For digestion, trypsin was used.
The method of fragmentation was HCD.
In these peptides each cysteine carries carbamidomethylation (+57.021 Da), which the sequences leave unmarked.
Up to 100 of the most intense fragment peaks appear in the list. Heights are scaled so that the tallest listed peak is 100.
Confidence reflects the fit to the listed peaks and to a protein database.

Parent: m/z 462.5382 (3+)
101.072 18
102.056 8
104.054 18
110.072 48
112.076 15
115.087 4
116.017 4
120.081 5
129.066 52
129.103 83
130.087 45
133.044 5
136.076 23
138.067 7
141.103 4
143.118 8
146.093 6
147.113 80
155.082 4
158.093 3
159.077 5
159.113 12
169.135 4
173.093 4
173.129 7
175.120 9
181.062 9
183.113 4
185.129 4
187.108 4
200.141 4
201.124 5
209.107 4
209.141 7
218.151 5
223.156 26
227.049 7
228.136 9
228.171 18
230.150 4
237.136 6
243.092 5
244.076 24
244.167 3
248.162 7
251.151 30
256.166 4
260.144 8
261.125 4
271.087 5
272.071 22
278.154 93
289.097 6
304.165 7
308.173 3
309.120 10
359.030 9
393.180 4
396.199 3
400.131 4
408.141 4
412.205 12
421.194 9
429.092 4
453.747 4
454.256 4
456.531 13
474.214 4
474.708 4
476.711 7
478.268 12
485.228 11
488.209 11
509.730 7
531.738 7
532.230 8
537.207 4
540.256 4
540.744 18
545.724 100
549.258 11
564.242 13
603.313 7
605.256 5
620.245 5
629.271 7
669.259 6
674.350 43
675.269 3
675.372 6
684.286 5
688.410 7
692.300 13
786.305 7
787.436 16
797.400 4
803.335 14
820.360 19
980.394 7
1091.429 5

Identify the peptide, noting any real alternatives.
#1 QCQQRYEDMK | 0.99

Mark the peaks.
* 101.07 = a1
* 102.06 = immonium E
* 104.05 = immonium M
* 129.10 = y1-H2O
* 130.09 = y1-NH3
* 133.04 = immonium C(cam)
* 136.08 = immonium Y
* 147.11 = y1
* 260.14 = y2-H2O
* 261.13 = y2-NH3
* 271.09 = b2-H2O
* 272.07 = b2-NH3
* 278.15 = y2
* 289.10 = b2
* 393.18 = y3
* 400.13 = b3-NH3
* 408.14 = internal YED
* 421.19 = y6++
* 456.53 = prec-H2O+++
* 476.71 = y7-NH3++
* 485.23 = y7++
* 488.21 = b7-H2O++
* 540.26 = y8-H2O++
* 540.74 = y8-NH3++
* 545.72 = b8-H2O++
* 549.26 = y8++
* 564.24 = internal RYED
* 620.25 = b9++
* 629.27 = y9++
* 684.29 = b5-NH3
* 1091.43 = b8-NH3

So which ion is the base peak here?
That's b8-H2O++ at m/z 545.724, in other words the first 8 residues (QCQQRYED), charge 2+ after loss of water.

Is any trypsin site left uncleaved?
The peptide has 1, after R5.

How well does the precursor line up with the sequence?
The theoretical m/z is 462.5361, which gives an error of +4.6 ppm.